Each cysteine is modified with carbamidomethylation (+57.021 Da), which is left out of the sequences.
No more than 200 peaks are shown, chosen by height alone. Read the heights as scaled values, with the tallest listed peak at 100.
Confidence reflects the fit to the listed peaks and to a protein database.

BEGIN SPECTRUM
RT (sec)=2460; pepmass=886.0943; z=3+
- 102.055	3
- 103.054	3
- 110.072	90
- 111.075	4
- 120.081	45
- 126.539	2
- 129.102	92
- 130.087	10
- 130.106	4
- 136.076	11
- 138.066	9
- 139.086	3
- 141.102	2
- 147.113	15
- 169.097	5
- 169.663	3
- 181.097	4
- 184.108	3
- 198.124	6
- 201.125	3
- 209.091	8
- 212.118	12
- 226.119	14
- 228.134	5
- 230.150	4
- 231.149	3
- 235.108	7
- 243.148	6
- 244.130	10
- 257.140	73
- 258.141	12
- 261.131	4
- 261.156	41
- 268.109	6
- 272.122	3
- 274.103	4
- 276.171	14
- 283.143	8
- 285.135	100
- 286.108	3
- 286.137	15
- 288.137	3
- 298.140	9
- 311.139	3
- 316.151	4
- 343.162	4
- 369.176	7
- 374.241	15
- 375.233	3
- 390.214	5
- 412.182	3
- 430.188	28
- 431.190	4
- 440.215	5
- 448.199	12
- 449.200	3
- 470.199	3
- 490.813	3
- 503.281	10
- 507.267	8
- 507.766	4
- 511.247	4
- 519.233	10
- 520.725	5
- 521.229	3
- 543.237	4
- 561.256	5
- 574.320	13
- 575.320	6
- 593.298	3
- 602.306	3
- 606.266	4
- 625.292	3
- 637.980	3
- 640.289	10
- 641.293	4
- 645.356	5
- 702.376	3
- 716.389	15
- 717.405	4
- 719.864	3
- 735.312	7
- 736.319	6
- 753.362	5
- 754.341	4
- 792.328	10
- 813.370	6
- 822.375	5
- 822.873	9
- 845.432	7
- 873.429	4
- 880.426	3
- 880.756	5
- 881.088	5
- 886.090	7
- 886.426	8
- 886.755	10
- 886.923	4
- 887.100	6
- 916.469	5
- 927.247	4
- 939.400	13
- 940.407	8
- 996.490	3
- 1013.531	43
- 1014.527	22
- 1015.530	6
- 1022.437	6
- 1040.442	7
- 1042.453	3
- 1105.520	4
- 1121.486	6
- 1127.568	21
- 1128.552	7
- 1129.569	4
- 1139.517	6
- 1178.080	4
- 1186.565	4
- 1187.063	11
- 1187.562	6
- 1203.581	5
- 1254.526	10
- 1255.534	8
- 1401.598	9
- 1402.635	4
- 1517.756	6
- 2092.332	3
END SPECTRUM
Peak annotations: 147.113 y1 | 261.156 y2 | 374.241 y3 | 503.281 y4 | 574.320 y5 | 645.356 y6 | 716.389 y7 | 845.432 y8 | 916.469 y9 | 1013.531 y10 | 507.267 y10^2 | 1127.568 y11 | 1517.756 y14 | 1186.565 y22^2 | 285.135 b2 | 448.199 b3 | 519.233 b4 | 606.266 b5 | 735.312 b6 | 792.328 b7 | 939.400 b8 | 470.199 b8^2 | 1040.442 b9 | 520.725 b9^2 | 1139.517 b10 | 1254.526 b11 | 1401.598 b12 | 822.375 b14^2 | 129.102 y1-18 | 130.087 y1-17 | 244.130 y2-17 | 996.490 y10-17 | 430.188 b3-18 | 1022.437 b9-18 | 1121.486 b10-18 | 561.256 b10-18^2 | 813.370 b14-18^2 | 257.140 a2 | 880.426 precursor-17^3 | 886.090 precursor^3 | 141.102 int PA-28 | 169.097 int PA | 201.125 int TV | 228.134 int IN | 235.108 int YA | 272.122 int AEA | 274.103 int SEG | 276.171 int FK | 283.143 int FY-28 | 298.140 int PAE | 311.139 int FY | 316.151 int TVD | 343.162 int AEAA | 369.176 int PAEA | 390.214 int FKN | 412.182 int NPAE | 440.215 int PAEAA | 511.247 int PAEAAA | 102.055 imm(E) | 110.072 imm(H) | 120.081 imm(F) | 136.076 imm(Y) | 111.075 imm(H) M+1 | 130.106 y1-18 M+1 | 258.141 a2 M+1 | 286.137 b2 M+1 | 431.190 b3-18 M+1 | 449.200 b3 M+1 | 507.766 y10^2 M+1 | 521.229 b9^2 M+1 | 575.320 y5 M+1 | 736.319 b6 M+1 | 822.873 b14^2 M+1 | 880.756 precursor-17^3 M+1 | 881.088 precursor-17^3 M+2 | 886.426 precursor^3 M+1 | 886.755 precursor^3 M+2 | 940.407 b8 M+1 | 1014.527 y10 M+1 | 1015.530 y10 M+2 | 1187.063 y22^2 M+1 | 1187.562 y22^2 M+2 | 1255.534 b11 M+1
Shortlist: {"HFYASEGFTVDFKNPAEAAAEINK": "99%"}
Chemical formula: C121H174N30O38; Theoretical neutral mass: 2655.2605 Da; Cleavages seen: 22 of 23; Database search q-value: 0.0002; Source protein: Alpha-1-antitrypsin homolog (LOC106608112, A0A1S3SAE4); Organism: Salmo salar; Residues whose order the peaks leave open: H1-F2

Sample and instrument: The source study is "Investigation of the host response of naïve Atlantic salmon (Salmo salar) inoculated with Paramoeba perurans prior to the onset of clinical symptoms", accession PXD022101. The specimen is from Salmo salar. Sample details: material: blood serum. Protease used: trypsin. Instrument = Q Exactive; fragmentation = HCD.